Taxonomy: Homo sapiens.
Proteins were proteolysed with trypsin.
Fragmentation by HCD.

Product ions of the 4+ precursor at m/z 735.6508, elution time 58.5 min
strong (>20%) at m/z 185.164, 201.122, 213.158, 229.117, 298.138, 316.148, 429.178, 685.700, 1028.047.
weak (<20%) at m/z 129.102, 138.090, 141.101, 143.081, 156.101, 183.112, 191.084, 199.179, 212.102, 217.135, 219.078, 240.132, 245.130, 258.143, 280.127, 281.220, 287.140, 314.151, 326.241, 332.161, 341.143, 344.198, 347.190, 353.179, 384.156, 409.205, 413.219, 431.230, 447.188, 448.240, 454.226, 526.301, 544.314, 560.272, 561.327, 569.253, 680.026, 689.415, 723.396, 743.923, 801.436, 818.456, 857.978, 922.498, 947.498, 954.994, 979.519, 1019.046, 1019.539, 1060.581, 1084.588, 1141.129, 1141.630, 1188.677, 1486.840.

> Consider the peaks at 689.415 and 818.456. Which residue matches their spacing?
It works out to 129.041, which fits glutamate (E) (residue mass 129.043).

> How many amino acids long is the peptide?
It has 26 residues.

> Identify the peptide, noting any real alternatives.
1. DLSMIVLLPNEIDGLQKLEEKLTAEK (0.99)

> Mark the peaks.
347.190,y3
448.240,y4
689.415,y6
818.456,y7
947.498,y8
1060.581,y9
1188.677,y10
1486.840,y13
743.923,y13^2
801.436,y14^2
857.978,y15^2
922.498,y16^2
979.519,y17^2
1028.047,y18^2
685.700,y18^3
1084.588,y19^2
723.396,y19^3
1141.129,y20^2
229.117,b2
316.148,b3
447.188,b4
560.272,b5
129.102,y1-H2O
258.143,y2-H2O
1019.046,y18-H2O^2
1019.539,y18-NH3^2
298.138,b3-H2O
429.178,b4-H2O
201.122,a2
185.164,int(IV-CO)
191.084,int(SM-CO)
212.102,int(PN)
213.158,int(IV)
217.135,int(MI-CO)
219.078,int(SM)
245.130,int(MI)
314.151,int(LSM-H2O)
326.241,int(IVL)
332.161,int(LSM)
341.143,int(PNE)
344.198,int(MIV)
431.230,int(SMIV)
454.226,int(LPNE)
569.253,int(PNEID)
1141.630,y20^2 13C

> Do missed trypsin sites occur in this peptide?
Missed cleavages: 2; C-terminal to K17 and K21.

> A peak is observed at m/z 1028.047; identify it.
m/z 1028.047 = y18^2; the last 18 residues (PNEIDGLQKLEEKLTAEK), charge 2+.

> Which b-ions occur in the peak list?
b2, b3, b4 and b5.